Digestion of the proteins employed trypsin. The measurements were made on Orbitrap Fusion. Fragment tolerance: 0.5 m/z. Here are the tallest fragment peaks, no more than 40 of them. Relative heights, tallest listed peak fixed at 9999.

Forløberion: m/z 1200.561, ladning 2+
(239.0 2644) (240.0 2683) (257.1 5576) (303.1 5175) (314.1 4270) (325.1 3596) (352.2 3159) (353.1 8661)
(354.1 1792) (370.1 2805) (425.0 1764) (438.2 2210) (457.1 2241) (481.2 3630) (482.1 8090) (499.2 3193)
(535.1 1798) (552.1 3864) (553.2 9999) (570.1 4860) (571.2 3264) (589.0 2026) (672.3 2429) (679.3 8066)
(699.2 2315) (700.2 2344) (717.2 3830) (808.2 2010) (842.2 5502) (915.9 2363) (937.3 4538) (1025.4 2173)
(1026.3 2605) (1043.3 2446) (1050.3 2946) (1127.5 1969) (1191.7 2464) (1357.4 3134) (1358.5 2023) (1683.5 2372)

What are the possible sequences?
QQIEAFPNDPPILEETC[Carbamidomethyl]DQR
Conf.: very high

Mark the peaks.
553.2,b5-17
353.1,b3-17
482.1,b4-17
679.3,y5
257.1,b2
842.2,y14(2+)
303.1,y2
570.1,b5
937.3,y7
552.1,b5-18
717.2,b6
481.2,b4-18
499.2,b4
352.2,b3-18
1357.4,y11
1050.3,y8
370.1,b3
240.0,b2-17
239.0,b2-18
1026.3,b9-17
1191.7,p-18(2+)
1043.3,b9
1683.5,y14
915.9,y15(2+)
700.2,b6-17
699.2,b6-18
1025.4,b9-18
1358.5,y11 13C
808.2,y6
1127.5,y19-18(2+)
354.1,b3-17 13C

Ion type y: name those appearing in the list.
y2, y5, y6, y7, y8, y11, y14 and y15.

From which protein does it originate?
GH08712p (Snr1, Q24090, Drosophila melanogaster), residues 227 to 246.

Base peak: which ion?
Peak m/z 553.2 -> b5-17: the first 5 residues (QQIEA), charge 1+ after loss of ammonia.